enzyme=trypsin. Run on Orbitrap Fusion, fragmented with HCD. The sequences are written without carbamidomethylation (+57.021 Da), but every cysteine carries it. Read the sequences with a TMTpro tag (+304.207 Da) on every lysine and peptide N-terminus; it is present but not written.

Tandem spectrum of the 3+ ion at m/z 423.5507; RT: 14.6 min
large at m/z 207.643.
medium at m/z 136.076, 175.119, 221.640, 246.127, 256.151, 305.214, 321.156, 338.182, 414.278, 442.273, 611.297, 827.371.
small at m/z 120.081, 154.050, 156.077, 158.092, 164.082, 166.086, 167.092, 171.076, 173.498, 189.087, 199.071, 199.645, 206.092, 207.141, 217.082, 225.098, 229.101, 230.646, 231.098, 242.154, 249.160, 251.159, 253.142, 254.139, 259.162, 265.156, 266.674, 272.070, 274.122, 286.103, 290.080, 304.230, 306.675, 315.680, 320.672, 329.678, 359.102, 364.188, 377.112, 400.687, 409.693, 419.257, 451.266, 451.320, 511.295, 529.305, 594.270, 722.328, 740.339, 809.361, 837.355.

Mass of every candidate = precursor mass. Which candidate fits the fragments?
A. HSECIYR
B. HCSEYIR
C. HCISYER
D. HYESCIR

Option A, HSECIYR.

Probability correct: 99%
Annotation:
| m/z | ion |
|---|---|
| 136.076 | immonium Y |
| 158.092 | y1-NH3 |
| 175.119 | y1 |
| 189.087 | internal SE-CO |
| 199.071 | internal SE-H2O |
| 217.082 | internal SE |
| 221.640 | b1++ |
| 246.127 | internal CI-CO |
| 256.151 | b2-H2O++ |
| 265.156 | b2++ |
| 272.070 | internal EC-H2O |
| 274.122 | internal CI |
| 290.080 | internal EC |
| 305.214 | cleaved tag |
| 320.672 | b3-H2O++ |
| 321.156 | y2-NH3 |
| 329.678 | b3++ |
| 338.182 | y2 |
| 359.102 | internal SEC-H2O |
| 377.112 | internal SEC |
| 400.687 | b4-H2O++ |
| 409.693 | b4++ |
| 414.278 | a1 |
| 442.273 | b1 |
| 451.266 | y3 |
| 511.295 | b2-H2O |
| 529.305 | b2 |
| 594.270 | y4-NH3 |
| 611.297 | y4 |
| 722.328 | y5-H2O |
| 740.339 | y5 |
| 809.361 | y6-H2O |
| 827.371 | y6 |